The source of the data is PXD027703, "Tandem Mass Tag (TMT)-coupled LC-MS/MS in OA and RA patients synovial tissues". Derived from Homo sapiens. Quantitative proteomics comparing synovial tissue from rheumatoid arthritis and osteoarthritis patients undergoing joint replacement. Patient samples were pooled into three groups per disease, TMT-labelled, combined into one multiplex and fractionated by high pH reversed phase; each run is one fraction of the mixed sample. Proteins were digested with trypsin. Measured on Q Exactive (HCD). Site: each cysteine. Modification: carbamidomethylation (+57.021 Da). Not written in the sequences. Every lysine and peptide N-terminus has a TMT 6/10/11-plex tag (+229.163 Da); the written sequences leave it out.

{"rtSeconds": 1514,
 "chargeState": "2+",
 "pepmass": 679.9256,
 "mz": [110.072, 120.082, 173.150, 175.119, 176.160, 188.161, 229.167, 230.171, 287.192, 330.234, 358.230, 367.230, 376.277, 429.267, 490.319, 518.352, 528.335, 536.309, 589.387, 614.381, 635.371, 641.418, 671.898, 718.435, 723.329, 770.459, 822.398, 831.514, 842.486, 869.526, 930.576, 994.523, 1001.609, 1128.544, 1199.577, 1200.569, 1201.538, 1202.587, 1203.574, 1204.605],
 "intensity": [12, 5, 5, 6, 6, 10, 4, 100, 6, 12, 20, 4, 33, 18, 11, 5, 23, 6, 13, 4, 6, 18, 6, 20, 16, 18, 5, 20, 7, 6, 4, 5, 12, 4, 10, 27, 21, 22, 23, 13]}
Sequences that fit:
* QAVIEVNK | secure
Modifications: only the fixed ones; Calculated monoisotopic mass: 1357.8335 Da; Intensity explained: 58%; Bonds covered: 7 of 7; Measured neutral mass: 1357.837 Da; Termini: one end was not made by the enzyme
Identified fragments:
tag ion: 230.171
a1: 330.234
b1: 358.230
y1: 376.277
b2: 429.267
y2: 490.319
b3: 528.335
y3: 589.387
b4: 641.418
y4: 718.435
b5: 770.459
y5: 831.514
b6: 869.526
y6: 930.576
y7: 1001.609